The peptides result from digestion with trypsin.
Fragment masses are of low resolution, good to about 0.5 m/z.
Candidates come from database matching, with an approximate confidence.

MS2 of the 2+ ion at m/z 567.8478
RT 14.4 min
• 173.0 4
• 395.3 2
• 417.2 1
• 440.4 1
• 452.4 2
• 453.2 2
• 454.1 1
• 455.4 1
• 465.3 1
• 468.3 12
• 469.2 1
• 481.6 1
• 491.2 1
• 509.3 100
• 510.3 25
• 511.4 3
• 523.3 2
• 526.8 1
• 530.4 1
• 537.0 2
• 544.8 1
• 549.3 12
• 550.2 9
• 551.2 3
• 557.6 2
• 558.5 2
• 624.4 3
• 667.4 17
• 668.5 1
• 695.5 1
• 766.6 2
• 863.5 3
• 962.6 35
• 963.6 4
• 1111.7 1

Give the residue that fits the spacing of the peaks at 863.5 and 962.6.
Subtraction gives 99.1, which matches the residue mass of valine (V) (99.1).

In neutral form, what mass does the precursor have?
Subtract 1.00728 from the m/z and multiply the result by 2: 1133.681 Da.

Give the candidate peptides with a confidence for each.
1. AIAIAAGVPVVPG [0.99]

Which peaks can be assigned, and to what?
y(2): 173.0
y(5): 468.3
y(5) iso1: 469.2
b(6): 511.4
y(6)-H2O: 549.3
y(7): 624.4
b(8): 667.4
b(8) iso1: 668.5
b(10): 863.5
b(11): 962.6
b(11) iso1: 963.6

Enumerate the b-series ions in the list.
b6, b8, b10 and b11.

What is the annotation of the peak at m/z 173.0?
The annotation at m/z 173.0 is y(2), which stands for the last 2 residues (PG), charge 1+.